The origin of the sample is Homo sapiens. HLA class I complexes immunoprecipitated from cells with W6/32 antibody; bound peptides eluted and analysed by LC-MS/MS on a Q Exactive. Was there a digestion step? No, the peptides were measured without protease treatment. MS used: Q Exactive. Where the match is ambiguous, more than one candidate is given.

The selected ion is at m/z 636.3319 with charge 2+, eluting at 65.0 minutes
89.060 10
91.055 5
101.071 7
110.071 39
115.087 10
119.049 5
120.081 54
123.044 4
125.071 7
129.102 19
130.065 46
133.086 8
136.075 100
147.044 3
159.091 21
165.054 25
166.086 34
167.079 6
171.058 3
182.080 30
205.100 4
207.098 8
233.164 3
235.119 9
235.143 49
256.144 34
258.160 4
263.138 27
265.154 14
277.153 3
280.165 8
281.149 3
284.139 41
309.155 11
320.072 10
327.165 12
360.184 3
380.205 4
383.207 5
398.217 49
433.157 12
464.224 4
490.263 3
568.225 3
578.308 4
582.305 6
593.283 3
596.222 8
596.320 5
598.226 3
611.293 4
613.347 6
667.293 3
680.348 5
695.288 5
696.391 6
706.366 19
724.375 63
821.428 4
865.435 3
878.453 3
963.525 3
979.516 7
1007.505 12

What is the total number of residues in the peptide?
Length: 10 residues.

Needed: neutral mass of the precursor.
1270.649 Da [(m/z − 1.00728) × 2].

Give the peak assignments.
101.071 is immonium Q, 110.071 is immonium H, 120.081 is immonium F, 159.091 is immonium W, 166.086 is y1+, 233.164 is a2+, 265.154 is y2+, 309.155 is PTQ-H2O internal, 327.165 is PTQ internal, 380.205 is b3-H2O+, 383.207 is PWV internal, 398.217 is b3+, 464.224 is HPTQ internal, 578.308 is b5-H2O+, 596.320 is b5+, 706.366 is b6-H2O+, 724.375 is b6+, 821.428 is b7+, 979.516 is a8+, 1007.505 is b8+

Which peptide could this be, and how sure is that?
IFHPTQPWVF
Estimated confidence: confident, 99%

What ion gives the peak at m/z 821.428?
For m/z 821.428, the assignment is b7+: the first 7 residues (IFHPTQP), charge 1+.

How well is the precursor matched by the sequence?
The calculated m/z comes out at 636.3322, for an error of -0.5 ppm.

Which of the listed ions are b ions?
b3, b5, b6, b7 and b8.

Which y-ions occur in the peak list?
y1 and y2.